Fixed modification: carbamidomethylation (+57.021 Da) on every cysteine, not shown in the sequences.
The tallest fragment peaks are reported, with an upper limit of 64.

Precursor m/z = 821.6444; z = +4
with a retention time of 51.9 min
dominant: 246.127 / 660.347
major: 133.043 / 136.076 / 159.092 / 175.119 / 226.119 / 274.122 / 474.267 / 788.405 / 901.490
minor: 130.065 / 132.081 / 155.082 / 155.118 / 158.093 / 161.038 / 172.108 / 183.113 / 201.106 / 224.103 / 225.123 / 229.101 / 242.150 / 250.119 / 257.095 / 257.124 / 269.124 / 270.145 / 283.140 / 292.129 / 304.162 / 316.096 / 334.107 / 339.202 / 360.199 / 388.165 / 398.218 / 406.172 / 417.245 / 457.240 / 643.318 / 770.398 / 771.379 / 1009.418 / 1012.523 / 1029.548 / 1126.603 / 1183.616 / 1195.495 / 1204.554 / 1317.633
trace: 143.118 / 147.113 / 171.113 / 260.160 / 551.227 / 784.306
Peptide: CLNYQQLHFLHVGSCQDGPQLQWGLER
Confidence in the match: near certain
PTMs: only the fixed ones
Formula: C144H215N43O42S2
Monoisotopic mass: 3282.5451 Da
Precursor mass error: +1.0 ppm
Bond coverage: 15 of 26
Source protein: Complement component C6 (C6, A0A5F5PZ48)
Protein positions: 843-869
Organism: Equus caballus
Neutral mass: 3282.548 Da
Order not shown by the fragments: C1-L2, Q5-F9, H11-D17
Ion assignments: 246.127 -> a2; 660.347 -> y5; 474.267 -> y4; 788.405 -> y6; 175.119 -> y1; 901.490 -> y7; 159.092 -> immonium W; 133.043 -> a1; 274.122 -> b2; 226.119 -> internal-PQ; 136.076 -> immonium Y; 388.165 -> b3; 771.379 -> y6-NH3; 1012.523 -> y8-NH3; 1029.548 -> y8; 242.150 -> internal-QL; 304.162 -> y2; 1126.603 -> y9; 417.245 -> y3; 770.398 -> y6-H2O; 1183.616 -> y10; 283.140 -> internal-GPQ; 158.093 -> y1-NH3; 1317.633 -> b10; 406.172 -> internal-NYQ; 457.240 -> y4-NH3; 398.218 -> internal-LHF; 643.318 -> y5-NH3; 339.202 -> internal-PQL; 155.082 -> internal-GP; 257.124 -> internal-QQ; 1204.554 -> b9; 292.129 -> internal-YQ; 551.227 -> b4; 171.113 -> internal-GL; 143.118 -> internal-GL-CO

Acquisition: Organism: Equus caballus. Sample details: material: synovial fluid; health: healthy; collection: post mortem, abattoir; extract: ProteoMiner low-abundance protein enrichment, on-bead tryptic digest. The protease used was trypsin. Data were collected on Q Exactive.